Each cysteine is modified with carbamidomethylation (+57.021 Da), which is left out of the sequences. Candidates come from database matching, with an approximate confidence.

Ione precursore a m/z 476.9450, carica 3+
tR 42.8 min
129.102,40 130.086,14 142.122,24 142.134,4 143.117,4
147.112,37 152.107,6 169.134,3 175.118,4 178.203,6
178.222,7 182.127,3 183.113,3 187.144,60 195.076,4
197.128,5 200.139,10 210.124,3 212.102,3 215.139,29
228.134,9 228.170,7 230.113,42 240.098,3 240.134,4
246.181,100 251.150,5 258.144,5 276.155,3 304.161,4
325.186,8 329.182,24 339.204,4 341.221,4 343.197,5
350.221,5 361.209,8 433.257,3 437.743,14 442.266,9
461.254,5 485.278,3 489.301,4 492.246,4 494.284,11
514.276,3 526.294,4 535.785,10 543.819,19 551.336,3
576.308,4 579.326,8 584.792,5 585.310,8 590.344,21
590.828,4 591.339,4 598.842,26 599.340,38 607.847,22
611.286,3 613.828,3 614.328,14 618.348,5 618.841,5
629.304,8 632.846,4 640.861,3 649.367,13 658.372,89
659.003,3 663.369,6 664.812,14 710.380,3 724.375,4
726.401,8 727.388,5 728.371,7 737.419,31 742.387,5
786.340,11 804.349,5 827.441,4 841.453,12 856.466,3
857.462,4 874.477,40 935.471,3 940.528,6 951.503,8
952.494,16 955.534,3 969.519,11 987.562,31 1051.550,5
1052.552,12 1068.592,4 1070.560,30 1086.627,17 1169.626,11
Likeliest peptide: ITQVLHFTKDVK (prob. 99%)
Molecular formula: C66H109N17O18
Calculated monoisotopic mass: 1427.8136 Da
Precursor mass error: -0.3 ppm
Share of listed intensity explained: 67%
Bonds covered: 11 of 11
Peak labels: y1-H2O 129.102, y1-NH3 130.086, y1 147.112, a2 187.144, b2-H2O 197.128, internal QV-CO 200.139, internal TQ-H2O 212.102, b2 215.139, internal QV 228.134, y2-H2O 228.170, internal TQ 230.113, y2 246.181, internal LH 251.150, b3-H2O 325.186, internal TQV 329.182, b3 343.197, internal VLH 350.221, y3 361.209, y7++ 437.743, b4 442.266, y8-H2O++ 485.278, y4 489.301, internal FTKD 492.246, y8++ 494.284, internal HFTK 514.276, y9++ 543.819, y5 590.344, y10-H2O++ 598.842, y10-NH3++ 599.340, y10++ 607.847, y11-H2O++ 649.367, y11++ 658.372, y6 737.419, y7-H2O 856.466, y7 874.477, b8 940.528, y8 987.562, y9 1086.627

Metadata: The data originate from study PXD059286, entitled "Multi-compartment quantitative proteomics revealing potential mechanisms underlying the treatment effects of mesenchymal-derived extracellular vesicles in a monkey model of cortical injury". Organism of origin: Macaca mulatta. The sample: material: depleted plasma; health: cortical injury of primary motor cortex; time: 14 days after injury (before second infusion). Protease: trypsin. The mass spectrometer used was Orbitrap Fusion Lumos, with HCD as the fragmentation method.